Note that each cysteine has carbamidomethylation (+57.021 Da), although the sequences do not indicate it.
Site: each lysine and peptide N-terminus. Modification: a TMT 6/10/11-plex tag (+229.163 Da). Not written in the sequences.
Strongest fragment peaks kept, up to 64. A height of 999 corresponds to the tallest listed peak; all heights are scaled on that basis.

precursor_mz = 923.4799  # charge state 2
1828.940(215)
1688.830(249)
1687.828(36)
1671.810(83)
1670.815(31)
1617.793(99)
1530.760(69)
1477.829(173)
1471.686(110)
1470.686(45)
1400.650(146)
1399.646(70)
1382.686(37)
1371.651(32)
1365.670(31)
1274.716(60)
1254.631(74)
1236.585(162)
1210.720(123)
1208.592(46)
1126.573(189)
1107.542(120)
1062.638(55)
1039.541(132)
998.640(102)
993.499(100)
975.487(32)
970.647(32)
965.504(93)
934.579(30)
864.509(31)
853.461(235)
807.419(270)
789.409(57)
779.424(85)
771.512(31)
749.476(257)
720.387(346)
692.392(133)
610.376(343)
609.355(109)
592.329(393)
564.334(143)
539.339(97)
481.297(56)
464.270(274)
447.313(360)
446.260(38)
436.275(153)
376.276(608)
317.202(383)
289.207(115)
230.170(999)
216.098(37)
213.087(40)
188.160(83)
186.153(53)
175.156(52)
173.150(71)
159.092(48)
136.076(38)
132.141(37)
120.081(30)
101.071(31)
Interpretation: SFQQSWNEYAK (0.99)
Theoretical neutral mass: 1844.9463 Da
Mass error: -0.6 ppm
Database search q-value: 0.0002
Neutral mass: 1844.945 Da
Stretches of unproven order: none
Peak assignments: 230.170: tag ion, 376.276: y1, 592.329: b3, 317.202: b1, 447.313: y2, 720.387: b4, 610.376: y3, 464.270: b2, 807.419: b5, 853.461: y5, 1126.573: y7, 1236.585: b8, 436.275: a2, 564.334: a3, 692.392: a4, 1039.541: y6, 1107.542: b7, 289.207: a1, 993.499: b6, 965.504: a6, 779.424: a5, 1254.631: y8, 1399.646: b9, 789.409: b5-H2O, 159.092: immonium W, 1208.592: a8, 1470.686: b10, 446.260: b2-H2O, 136.076: immonium Y, 216.098: int(QS), 1382.686: y9, 1371.651: a9, 975.487: b6-H2O, 1365.670: y9-NH3, 101.071: immonium Q, 120.081: immonium F

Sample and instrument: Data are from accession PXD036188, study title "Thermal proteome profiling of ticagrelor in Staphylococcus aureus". Species sampled: Staphylococcus aureus. Digested with trypsin. For these measurements the instrument was Q Exactive.